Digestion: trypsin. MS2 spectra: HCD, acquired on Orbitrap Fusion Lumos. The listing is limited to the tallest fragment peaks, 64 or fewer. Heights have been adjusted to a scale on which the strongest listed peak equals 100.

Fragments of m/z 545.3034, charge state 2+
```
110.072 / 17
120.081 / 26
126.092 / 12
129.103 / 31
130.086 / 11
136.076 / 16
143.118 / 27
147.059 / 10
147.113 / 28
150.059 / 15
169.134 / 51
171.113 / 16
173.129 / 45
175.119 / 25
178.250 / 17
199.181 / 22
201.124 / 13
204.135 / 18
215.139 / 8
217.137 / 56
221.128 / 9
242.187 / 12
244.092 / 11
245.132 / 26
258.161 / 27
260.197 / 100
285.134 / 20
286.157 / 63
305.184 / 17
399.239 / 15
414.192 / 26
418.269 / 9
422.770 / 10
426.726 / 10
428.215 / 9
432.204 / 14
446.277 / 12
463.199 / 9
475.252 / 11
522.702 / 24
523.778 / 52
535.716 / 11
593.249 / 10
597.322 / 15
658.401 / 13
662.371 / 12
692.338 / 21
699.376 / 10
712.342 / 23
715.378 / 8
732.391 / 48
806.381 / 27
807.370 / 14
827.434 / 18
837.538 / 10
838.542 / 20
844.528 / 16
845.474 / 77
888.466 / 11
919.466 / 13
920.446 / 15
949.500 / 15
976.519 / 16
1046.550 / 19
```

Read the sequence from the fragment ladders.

The precursor appears at m/z 545.3034 with charge 2+; its neutral mass is 1088.592 Da.

The y series goes from the C-terminus, and its starting value is water plus a proton (19.018):
y1 147.113: +128.095 = K
y2 204.135: +57.022 = G
y3 305.184: +101.049 = T
y4 418.269: +113.085 = L/I
y? 732.391: +314.122 = a gap that may be Q + W (this step gives no order)
y? 845.474: +113.083 = L/I
y? 976.519: +131.045 = M
From the end of the y ladder to the whole peptide (MH+): 113.08 = L/I

Sequence with mass gaps: LML<314.122>LTGK. Each L may be isoleucine.

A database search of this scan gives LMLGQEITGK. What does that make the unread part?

Gap 314.122 -> GQE (314.123)
Whole peptide: calculated 1088.590 Da, measured 1088.592.

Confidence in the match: firm, 99%
Matched peaks:
| m/z | ion |
|---|---|
| 129.103 | y(1)-H2O |
| 130.086 | y(1)-NH3 |
| 147.113 | y(1) |
| 204.135 | y(2) |
| 217.137 | a(2) |
| 245.132 | b(2) |
| 305.184 | y(3) |
| 418.269 | y(4) |
| 428.215 | int LGQE |
| 732.391 | y(7) |
| 845.474 | y(8) |
| 976.519 | y(9) |